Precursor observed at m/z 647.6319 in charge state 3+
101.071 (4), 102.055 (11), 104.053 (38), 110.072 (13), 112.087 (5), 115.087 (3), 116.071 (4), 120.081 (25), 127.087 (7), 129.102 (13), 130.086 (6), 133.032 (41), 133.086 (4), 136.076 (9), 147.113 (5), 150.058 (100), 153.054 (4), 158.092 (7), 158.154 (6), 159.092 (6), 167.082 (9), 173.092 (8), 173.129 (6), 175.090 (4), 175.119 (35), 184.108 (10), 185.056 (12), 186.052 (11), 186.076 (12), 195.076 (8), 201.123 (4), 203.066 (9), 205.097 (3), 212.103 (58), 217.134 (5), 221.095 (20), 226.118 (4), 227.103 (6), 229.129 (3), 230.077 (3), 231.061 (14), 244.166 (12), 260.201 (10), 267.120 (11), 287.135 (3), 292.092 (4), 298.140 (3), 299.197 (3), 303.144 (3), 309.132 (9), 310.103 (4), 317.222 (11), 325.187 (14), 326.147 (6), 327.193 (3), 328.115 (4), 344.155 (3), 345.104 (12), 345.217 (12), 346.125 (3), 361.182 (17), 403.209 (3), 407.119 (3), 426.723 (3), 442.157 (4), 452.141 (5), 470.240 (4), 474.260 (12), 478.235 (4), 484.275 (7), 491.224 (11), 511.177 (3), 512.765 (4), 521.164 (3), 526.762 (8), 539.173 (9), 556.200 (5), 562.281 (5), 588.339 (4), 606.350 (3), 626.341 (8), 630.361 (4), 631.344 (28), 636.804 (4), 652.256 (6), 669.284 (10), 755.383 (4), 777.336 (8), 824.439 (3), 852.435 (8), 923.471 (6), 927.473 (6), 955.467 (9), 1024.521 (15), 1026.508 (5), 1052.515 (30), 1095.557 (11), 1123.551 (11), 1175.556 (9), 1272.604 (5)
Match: DDNPNLPPFQRPEAEAM
Estimated probability: 0.99
Molecular formula: C83H125N23O29S; Monoisotopic mass: 1939.8734 Da; Precursor mass error: +0.2 ppm; Bonds covered: 8 of 16; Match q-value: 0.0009; Protein match: Albumin (Alb, P02770); Protein's organism: Rattus norvegicus; Order taken from the database: P8-E15
Peak labels:
150.058	y1
221.095	y2
1175.556	y10
1272.604	y11
636.804	y11 2+
231.061	b2
345.104	b3
442.157	b4
556.200	b5
669.284	b6
539.173	b5-NH3
652.256	b6-NH3
203.066	a2
298.140	internal PEA
325.187	internal PNL
326.147	internal NPN
470.240	internal PPFQ
626.341	internal PPFQR
755.383	internal PFQRPE
101.071	Imm-Q
102.055	Imm-E
104.053	Imm-M
112.087	Imm-R-NH3
120.081	Imm-F

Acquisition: Species of origin: Rattus norvegicus. The study defines the protein composition of scent marks deposited by female rats and compares it with voided urine and clitoral gland extracts to identify the tissue origin of scent proteins. Samples come from Brown Norway and Wistar Han laboratory females and from wild-caught females, and were analysed by label-free quantitative proteomics. Sample conditions: method: nanoLC-MS/MS, data-dependent acquisition, label-free. The enzyme used for digestion was trypsin.